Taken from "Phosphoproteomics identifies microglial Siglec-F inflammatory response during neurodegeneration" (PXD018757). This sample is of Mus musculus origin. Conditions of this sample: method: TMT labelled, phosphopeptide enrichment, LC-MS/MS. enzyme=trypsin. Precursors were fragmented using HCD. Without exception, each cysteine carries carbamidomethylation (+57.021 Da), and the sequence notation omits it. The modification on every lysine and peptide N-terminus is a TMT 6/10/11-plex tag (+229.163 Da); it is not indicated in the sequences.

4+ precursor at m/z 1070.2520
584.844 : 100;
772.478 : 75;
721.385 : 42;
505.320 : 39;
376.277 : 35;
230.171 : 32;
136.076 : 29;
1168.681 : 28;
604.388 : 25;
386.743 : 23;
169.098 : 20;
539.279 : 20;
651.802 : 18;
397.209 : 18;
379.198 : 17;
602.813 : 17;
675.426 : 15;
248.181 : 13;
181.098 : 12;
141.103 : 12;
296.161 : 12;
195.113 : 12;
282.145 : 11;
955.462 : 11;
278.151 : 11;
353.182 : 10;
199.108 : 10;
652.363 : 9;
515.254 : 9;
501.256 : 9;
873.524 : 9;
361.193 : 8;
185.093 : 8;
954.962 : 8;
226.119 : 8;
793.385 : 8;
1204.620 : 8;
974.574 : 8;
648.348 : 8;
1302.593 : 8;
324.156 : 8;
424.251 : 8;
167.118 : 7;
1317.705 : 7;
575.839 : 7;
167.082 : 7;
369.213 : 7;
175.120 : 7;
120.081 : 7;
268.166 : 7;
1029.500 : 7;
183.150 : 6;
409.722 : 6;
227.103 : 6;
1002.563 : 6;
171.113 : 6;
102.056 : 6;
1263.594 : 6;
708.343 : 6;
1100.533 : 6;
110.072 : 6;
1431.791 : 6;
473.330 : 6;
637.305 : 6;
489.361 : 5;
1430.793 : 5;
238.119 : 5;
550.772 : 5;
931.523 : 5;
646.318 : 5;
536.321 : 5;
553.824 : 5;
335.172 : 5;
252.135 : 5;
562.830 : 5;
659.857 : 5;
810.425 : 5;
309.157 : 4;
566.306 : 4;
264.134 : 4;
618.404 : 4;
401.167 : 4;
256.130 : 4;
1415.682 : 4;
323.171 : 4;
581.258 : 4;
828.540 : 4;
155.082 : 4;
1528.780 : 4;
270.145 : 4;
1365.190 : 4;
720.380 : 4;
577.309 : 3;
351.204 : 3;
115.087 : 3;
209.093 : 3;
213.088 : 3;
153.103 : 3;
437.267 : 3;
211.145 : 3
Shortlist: {"GHDLS[Phospho]PLASDILT[Phospho]NTSGSM[Oxidation]DEGDDYLPPTTPAVEK": 0.30, "GHDLS[Phospho]PLASDILTNTS[Phospho]GSM[Oxidation]DEGDDYLPPTTPAVEK": 0.25, "GHDLS[Phospho]PLASDILTNTSGS[Phospho]M[Oxidation]DEGDDYLPPTTPAVEK": 0.20, "GHDLS[Phospho]PLASDILTNT[Phospho]SGSM[Oxidation]DEGDDYLPPTTPAVEK": 0.15}
Protein match: Microtubule-associated protein 2 (Map2, P20357) | Position in protein: 722-756
Marked peaks for the leading candidate: y9++ (584.844), y5+ (772.478), b5-H3PO4+ (721.385), y2+ (505.320), y1+ (376.277), cleaved tag (230.171), Y immonium (136.076), y9+ (1168.681), y3+ (604.388), y5++ (386.743), internal PA (169.098), b3+ (539.279), b10++ (651.802), internal PPTT (397.209), b10-H3PO4++ (602.813), y4+ (675.426), internal PT-H2O (181.098), internal PA-CO (141.103), internal PPT (296.161), internal PP (195.113), internal PPT-H2O (278.151), internal PT (199.108), b4+ (652.363), b7++ (515.254), y6+ (873.524), b5-H3PO4++ (361.193), b10-H3PO4+ (1204.620), y7+ (974.574), b10+ (1302.593), b2+ (424.251), internal PP-CO (167.118), b11-H3PO4+ (1317.705), y9-H2O++ (575.839), internal PLAS (369.213), internal PAV (268.166), b7+ (1029.500), internal PL-CO (183.150), b6-H3PO4++ (409.722), b8-H3PO4+ (1002.563), internal AV (171.113), E immonium (102.056), b11++ (708.343), b8+ (1100.533), H immonium (110.072), b12-H3PO4+ iso1 (1431.791), b12-H3PO4+ (1430.793), b8++ (550.772), b7-H3PO4+ (931.523), y8++ (536.321), b11+ (1415.682), b3++ (270.145), y6++ (437.267), internal PL (211.145)